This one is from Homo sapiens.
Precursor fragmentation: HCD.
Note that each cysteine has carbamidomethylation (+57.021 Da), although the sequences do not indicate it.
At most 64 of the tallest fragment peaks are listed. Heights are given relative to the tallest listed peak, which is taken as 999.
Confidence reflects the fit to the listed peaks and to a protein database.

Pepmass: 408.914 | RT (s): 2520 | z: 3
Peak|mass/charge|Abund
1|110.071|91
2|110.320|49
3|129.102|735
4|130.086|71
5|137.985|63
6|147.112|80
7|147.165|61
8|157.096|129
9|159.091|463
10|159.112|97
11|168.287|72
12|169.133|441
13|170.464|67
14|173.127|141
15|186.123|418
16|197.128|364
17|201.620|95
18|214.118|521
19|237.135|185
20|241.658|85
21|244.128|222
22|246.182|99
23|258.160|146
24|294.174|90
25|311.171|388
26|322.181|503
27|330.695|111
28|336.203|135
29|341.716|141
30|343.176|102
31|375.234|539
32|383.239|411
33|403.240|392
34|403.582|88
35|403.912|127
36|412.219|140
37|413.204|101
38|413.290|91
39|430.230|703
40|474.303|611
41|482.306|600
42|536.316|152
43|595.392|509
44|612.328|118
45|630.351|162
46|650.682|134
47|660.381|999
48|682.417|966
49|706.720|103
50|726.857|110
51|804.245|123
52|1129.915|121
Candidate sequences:
* KDSVLSLVHVK (near certain)
Formula: C55H97N15O16; Calculated monoisotopic mass: 1223.7238 Da; Backbone bonds with an ion: 8 of 10; Measured neutral mass: 1223.720 Da; Stretches of unproven order: K1-D2, S3-V4
Labelled peaks: [(147.11, "y1"), (246.18, "y2"), (383.24, "y3"), (482.31, "y4"), (241.66, "y4²⁺"), (595.39, "y5"), (682.42, "y6"), (341.72, "y6²⁺"), (244.13, "b2"), (430.23, "b4"), (630.35, "b6"), (129.10, "y1-H2O"), (130.09, "y1-NH3"), (412.22, "b4-H2O"), (413.20, "b4-NH3"), (612.33, "b6-H2O"), (403.24, "precursor-NH3³⁺"), (336.20, "int(VHV)"), (110.07, "immonium H")]